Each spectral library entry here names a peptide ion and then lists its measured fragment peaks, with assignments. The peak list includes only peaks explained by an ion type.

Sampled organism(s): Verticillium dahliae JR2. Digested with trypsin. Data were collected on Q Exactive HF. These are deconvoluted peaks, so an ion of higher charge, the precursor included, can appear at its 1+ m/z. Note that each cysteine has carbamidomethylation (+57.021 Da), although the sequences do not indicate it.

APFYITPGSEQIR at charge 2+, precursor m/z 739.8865
120.081 <342> "F immonium"
127.087 <43> "int(PG-CO)"
136.076 <132> "Y immonium"
141.102 <334> "a2"
155.082 <68> "int(PG)"
169.097 <383> "b2"
175.119 <228> "y1"
187.144 <117> "int(IT-CO)"
197.129 <90> "int(IT-H2O)"
215.140 <86> "int(IT)"
217.134 <187> "int(PF-CO)"
245.128 <273> "int(PF)"
283.144 <93> "int(FY-CO)"
298.156 <71> "b3-H2O"
311.140 <90> "int(FY)"
316.166 <355> "b3"
408.191 <371> "int(PFY)"
416.264 <47> "y3"
451.234 <268> "a4"
479.228 <243> "b4"
521.277 <81> "int(PFYI)"
564.321 <129> "a5"
592.315 <71> "b5"
689.355 <75> "y6"
769.391 <36> "y7-NH3"
786.412 <1000> "y7"
870.439 <38> "y8-NH3"
887.458 <708> "y8"
1000.542 <429> "y9"
1163.611 <194> "y10"
1310.672 <189> "y11"
Confidence: 0.99

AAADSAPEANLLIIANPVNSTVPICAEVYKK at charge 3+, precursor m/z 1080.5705
227.103 <47> "int(PE)"
256.093 <128> "int(ADS-H2O)"
258.108 <119> "int(AAD)"
274.103 <87> "int(ADS)"
283.140 <147> "int(ANP)"
298.138 <109> "int(APE)"
299.172 <38> "int(ANL)"
301.151 <57> "a4"
311.172 <83> "int(NPV)"
329.145 <150> "b4"
341.218 <47> "int(NLL)"
345.140 <105> "int(AADS)"
371.155 <55> "int(DSAP)"
398.164 <163> "b5-H2O"
412.183 <112> "int(PEAN)"
412.255 <48> "int(ANLL)"
416.177 <221> "b5"
438.270 <59> "y3"
454.301 <49> "int(NLLI)"
469.203 <130> "b6-H2O"
487.214 <184> "b6"
525.267 <141> "int(PEANL)"
537.341 <58> "y4"
571.253 <70> "int(PICAE)"
638.345 <211> "int(PEANLL)"
670.322 <92> "int(PICAEV)"
737.419 <43> "y6"
897.448 <106> "y7"
1011.480 <51> "b11"
1107.584 <1000> "y9"
1124.561 <50> "b12"
1206.653 <130> "y10"
1307.709 <42> "y11"
1394.730 <137> "y12"
1508.772 <201> "y13"
1704.896 <573> "y15"
1818.947 <122> "y16"
1889.990 <97> "y17"
2003.061 <253> "y18"
2116.143 <120> "y19"
2753.481 <351> "y25"
Confidence: 0.99